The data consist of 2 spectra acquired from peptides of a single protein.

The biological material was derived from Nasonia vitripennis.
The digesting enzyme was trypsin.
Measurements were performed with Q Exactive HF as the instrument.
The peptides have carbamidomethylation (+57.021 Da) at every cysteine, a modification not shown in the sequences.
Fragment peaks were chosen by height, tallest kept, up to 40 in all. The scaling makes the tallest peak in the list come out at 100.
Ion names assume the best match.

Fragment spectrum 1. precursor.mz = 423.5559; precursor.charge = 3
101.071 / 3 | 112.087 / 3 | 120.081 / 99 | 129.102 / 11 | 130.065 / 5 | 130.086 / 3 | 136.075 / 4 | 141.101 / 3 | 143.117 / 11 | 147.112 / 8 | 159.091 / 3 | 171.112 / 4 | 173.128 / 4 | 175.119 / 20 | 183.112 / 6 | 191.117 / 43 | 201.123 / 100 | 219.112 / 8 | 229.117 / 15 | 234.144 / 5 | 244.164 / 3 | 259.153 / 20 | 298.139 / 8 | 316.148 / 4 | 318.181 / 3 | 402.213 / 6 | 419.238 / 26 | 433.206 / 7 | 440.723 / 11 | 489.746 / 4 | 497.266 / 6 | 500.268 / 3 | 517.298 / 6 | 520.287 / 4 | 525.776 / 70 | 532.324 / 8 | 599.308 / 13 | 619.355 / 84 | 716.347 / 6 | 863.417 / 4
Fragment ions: 120.081 is F immonium, 525.776 is y8 2+, 191.117 is a2, 175.119 is y1, 259.153 is y3 2+, 599.308 is y9 2+, 440.723 is y6 2+, 143.117 is GL-CO internal, 219.112 is b2, 716.347 is y5-NH3, 517.298 is y3, 497.266 is y7 2+, 863.417 is y6-NH3, 171.112 is GL internal, 159.091 is W immonium, 318.181 is FGL internal, 500.268 is y3-NH3, 112.087 is R-NH3 immonium
Ranking:
  AFGLFTDWRR	99%
Probably co-isolated: DISLPFR, charge 2, m/z 424.24; its peaks: 229.117 is b2, 316.148 is b3, 419.238 is y3, 532.324 is y4, 619.355 is y5

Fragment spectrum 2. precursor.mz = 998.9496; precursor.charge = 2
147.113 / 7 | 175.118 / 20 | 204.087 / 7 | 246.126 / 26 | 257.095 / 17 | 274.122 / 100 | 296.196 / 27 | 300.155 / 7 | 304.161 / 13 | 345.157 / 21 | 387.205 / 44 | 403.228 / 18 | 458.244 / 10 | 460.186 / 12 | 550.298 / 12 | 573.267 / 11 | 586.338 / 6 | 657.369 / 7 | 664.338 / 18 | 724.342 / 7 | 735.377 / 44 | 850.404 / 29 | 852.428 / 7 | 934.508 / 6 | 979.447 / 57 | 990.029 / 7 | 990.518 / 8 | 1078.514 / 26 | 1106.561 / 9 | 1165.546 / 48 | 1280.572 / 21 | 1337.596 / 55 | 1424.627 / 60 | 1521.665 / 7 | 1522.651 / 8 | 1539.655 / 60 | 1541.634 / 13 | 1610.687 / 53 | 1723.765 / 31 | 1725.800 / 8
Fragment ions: 274.122 is b2, 1424.627 is y13, 1539.655 is y14, 979.447 is y8, 1337.596 is y12, 1610.687 is y15, 1165.546 is y10, 735.377 is y6, 387.205 is b3, 1723.765 is y16, 850.404 is y7, 1078.514 is y9, 246.126 is a2, 1280.572 is y11, 345.157 is CLA internal, 175.118 is y1, 403.228 is y3, 664.338 is y5, 304.161 is y2, 460.186 is CLAD internal, 550.298 is y4, 573.267 is b5, 458.244 is b4, 300.155 is LAD internal
Ranking:
  LCLADSGDSVEDANFVER	99%

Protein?
leucine--tRNA ligase (A0A7M7Q8K4).

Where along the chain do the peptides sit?
AFGLFTDWRR (195-204), LCLADSGDSVEDANFVER (746-763).

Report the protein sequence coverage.
28 of its 1184 residues (2%).